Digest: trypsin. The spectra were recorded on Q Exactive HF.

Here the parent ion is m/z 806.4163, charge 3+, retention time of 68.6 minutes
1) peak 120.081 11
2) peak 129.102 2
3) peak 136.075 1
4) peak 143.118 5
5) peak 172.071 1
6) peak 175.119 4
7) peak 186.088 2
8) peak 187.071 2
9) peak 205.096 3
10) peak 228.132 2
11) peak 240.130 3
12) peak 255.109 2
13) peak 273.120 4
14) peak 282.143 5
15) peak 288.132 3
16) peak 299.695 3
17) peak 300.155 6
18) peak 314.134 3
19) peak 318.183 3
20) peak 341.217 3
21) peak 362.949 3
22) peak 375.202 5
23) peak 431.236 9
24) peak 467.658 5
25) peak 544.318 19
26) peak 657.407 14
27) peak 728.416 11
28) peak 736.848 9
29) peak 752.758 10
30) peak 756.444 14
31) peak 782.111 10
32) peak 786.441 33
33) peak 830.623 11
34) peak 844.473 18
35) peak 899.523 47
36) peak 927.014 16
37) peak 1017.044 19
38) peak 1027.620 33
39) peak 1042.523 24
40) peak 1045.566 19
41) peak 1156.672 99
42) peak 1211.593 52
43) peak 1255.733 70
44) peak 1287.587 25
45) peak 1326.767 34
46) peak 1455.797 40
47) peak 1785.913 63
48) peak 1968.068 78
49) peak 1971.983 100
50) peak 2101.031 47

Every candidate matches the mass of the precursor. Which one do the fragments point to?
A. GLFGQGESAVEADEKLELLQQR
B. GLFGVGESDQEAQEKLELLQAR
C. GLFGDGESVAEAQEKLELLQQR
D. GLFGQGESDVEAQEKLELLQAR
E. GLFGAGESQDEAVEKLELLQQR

E, that is, GLFGAGESQDEAVEKLELLQQR.

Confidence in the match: firm, 99%
Ion assignments: 120.081: immonium F, 143.118: a2+, 175.119: y1+, 186.088: GAG internal, 187.071: GE internal, 205.096: FG internal, 282.143: EAV-H2O internal, 300.155: EAV internal, 318.183: b3+, 375.202: b4+, 431.236: y3+, 544.318: y4+, 657.407: y5+, 728.416: y12++, 786.441: y6+, 899.523: y7+, 1027.620: y8+, 1156.672: y9+, 1255.733: y10+, 1326.767: y11+, 1455.797: y12+, 1785.913: y15+, 1971.983: y17+